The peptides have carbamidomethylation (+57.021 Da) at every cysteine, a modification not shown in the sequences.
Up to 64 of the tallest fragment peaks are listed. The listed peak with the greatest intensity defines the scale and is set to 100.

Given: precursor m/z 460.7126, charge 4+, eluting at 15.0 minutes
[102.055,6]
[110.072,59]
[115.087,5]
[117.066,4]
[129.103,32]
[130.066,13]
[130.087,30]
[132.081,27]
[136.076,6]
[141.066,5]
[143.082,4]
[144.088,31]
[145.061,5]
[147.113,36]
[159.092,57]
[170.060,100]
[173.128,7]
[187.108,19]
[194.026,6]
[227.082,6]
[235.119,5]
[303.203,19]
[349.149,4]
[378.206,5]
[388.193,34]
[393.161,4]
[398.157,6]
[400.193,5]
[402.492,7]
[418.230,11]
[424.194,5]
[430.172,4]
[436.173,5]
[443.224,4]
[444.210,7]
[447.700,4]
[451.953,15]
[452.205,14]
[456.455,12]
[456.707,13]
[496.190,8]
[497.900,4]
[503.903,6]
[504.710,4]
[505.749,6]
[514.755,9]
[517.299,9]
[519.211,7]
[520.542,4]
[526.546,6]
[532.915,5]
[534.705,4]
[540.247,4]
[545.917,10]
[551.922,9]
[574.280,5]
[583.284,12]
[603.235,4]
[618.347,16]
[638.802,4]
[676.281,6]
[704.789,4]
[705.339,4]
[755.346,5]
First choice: WGSTNEHGSEHTVDGVK
Match confidence: near certain
PTMs: none
Chemical formula: C77H114N24O29
Calculated monoisotopic mass: 1838.8184 Da
Precursor error: +1.6 ppm
From protein: Carbonic anhydrase 1 (CA1, P00915)
Residues: 98-114
Organism: Homo sapiens
Order taken from the database: T4-E6, G8-E10, G15-V16
Ions assigned:
ion	m/z
E immonium	102.055
H immonium	110.072
internal GS-CO	117.066
y1-H2O	129.103
y1-NH3	130.087
internal GS	145.061
y1	147.113
W immonium	159.092
y3	303.203
y7++	378.206
b7-NH3++	398.157
y4	418.230
parent-NH3++++	456.455
parent-NH3++++ 13C	456.707
y14+++	503.903
y10-H2O++	505.749
y10++	514.755
y5	517.299
y15+++	532.915
b10-NH3++	534.705
y16+++	551.922
y11-H2O++	574.280
y11++	583.284
b11-NH3++	603.235
y6	618.347
y12-H2O++	638.802
y14++	755.346

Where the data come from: The sample material stems from Homo sapiens. The sample: material: blood plasma. The spectra were recorded with HCD fragmentation.